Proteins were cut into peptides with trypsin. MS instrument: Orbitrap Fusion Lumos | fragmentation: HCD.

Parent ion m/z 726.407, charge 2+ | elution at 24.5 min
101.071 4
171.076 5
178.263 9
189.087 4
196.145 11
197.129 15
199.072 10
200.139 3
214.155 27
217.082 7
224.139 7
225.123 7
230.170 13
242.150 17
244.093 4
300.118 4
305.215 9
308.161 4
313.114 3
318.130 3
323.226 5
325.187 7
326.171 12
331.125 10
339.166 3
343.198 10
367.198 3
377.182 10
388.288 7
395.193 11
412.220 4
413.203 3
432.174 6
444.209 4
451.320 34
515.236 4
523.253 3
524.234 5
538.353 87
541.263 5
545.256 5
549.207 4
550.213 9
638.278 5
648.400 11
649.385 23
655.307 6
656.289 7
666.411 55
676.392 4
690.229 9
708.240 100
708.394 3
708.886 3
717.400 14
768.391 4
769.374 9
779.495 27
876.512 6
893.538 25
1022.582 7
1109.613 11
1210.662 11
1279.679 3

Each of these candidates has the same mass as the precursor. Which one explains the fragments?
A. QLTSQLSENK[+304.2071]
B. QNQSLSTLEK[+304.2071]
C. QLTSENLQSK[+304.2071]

Best fit: C
A count of matched b and y ions gives 6 for A, 1 for B and 10 for C.

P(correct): 99%
Annotated peaks:
451.320 → y1
538.353 → y2
666.411 → y3
779.495 → y4
893.538 → y5
1022.582 → y6
1109.613 → y7
1210.662 → y8
242.150 → b2
343.198 → b3
648.400 → y3-18
649.385 → y3-17
876.512 → y5-17
224.139 → b2-18
225.123 → b2-17
325.187 → b3-18
326.171 → b3-17
412.220 → b4-18
413.203 → b4-17
541.263 → b5-18
655.307 → b6-18
656.289 → b6-17
768.391 → b7-18
769.374 → b7-17
101.071 → a1
214.155 → a2
717.400 → p-18^2
171.076 → internal-TS-18
189.087 → internal-TS
199.072 → internal-SE-18
217.082 → internal-SE
244.093 → internal-EN
300.118 → internal-TSE-18
313.114 → internal-SEN-18
318.130 → internal-TSE
331.125 → internal-SEN
432.174 → internal-TSEN
444.209 → internal-SENL
305.215 → whole tag